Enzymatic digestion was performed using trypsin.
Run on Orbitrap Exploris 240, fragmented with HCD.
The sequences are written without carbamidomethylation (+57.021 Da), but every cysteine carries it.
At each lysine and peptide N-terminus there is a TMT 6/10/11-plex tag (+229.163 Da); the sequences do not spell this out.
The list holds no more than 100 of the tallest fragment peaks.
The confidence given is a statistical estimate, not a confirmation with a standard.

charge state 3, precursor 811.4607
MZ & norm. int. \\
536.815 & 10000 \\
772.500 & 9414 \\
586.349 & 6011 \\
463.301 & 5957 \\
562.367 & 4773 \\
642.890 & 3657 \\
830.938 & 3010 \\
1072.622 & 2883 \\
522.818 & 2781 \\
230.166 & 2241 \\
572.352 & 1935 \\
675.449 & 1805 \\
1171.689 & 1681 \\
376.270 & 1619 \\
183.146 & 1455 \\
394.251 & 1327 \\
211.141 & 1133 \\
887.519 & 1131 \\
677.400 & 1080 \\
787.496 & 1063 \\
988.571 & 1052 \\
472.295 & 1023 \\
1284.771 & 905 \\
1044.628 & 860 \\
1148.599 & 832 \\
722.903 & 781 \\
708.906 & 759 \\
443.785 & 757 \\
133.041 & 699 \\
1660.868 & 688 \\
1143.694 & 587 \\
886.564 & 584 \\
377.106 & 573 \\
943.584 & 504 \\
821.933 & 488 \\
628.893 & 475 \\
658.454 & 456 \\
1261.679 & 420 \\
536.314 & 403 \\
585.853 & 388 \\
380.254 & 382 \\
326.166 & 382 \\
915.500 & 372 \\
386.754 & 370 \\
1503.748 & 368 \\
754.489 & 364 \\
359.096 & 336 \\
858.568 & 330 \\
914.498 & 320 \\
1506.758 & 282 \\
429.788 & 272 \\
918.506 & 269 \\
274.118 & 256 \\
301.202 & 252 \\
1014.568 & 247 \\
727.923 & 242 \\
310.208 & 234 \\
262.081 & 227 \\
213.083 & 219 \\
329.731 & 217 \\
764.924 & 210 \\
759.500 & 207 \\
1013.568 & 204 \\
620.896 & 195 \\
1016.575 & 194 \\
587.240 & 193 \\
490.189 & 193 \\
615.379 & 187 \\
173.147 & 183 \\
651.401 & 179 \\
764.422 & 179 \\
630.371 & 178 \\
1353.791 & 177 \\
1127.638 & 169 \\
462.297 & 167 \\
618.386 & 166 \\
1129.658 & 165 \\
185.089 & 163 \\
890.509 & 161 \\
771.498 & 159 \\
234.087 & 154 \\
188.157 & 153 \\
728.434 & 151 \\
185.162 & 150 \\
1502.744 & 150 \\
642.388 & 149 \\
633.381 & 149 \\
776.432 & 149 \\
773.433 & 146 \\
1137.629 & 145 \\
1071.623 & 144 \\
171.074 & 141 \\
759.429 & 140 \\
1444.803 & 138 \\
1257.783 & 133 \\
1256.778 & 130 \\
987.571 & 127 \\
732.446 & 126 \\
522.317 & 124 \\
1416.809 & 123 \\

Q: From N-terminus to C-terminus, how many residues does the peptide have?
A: Length: 16 residues.

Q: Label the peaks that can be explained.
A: {"133.041": "C(cam) immonium", "183.146": "internal-PL-CO", "185.089": "internal-DP-CO", "211.141": "internal-PL", "213.083": "internal-DP", "230.166": "cleaved tag", "234.087": "internal-CT-CO", "262.081": "internal-CT", "274.118": "internal-LC", "301.202": "b1", "310.208": "internal-PLV", "326.166": "internal-DPL", "329.731": "b2 2+", "359.096": "internal-CTD-H2O", "376.270": "y1", "377.106": "internal-CTD", "386.754": "y5 2+", "394.251": "b3 2+", "443.785": "b4 2+", "463.301": "y2", "472.295": "b5 2+", "490.189": "internal-LCTD", "536.815": "b6 2+", "562.367": "y3", "586.349": "b7 2+", "642.890": "b8 2+", "658.454": "b2", "675.449": "y4", "722.903": "b9 2+", "754.489": "y5-H2O", "759.500": "a3", "764.422": "b10-H2O 2+", "764.924": "b10-H2O 2+ isotope", "772.500": "y5", "773.433": "b10 2+", "787.496": "b3", "821.933": "b11-H2O 2+", "830.938": "b11 2+", "858.568": "a4", "886.564": "b4", "887.519": "y6", "943.584": "b5", "988.571": "y7", "1044.628": "a6", "1072.622": "b6", "1143.694": "a7", "1148.599": "y8", "1171.689": "b7", "1256.778": "a8", "1257.783": "a8 isotope", "1261.679": "y9", "1284.771": "b8", "1416.809": "a9", "1444.803": "b9", "1660.868": "b11"}

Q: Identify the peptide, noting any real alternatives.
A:
1. AKEVGEVLCTDPLVSK (firm)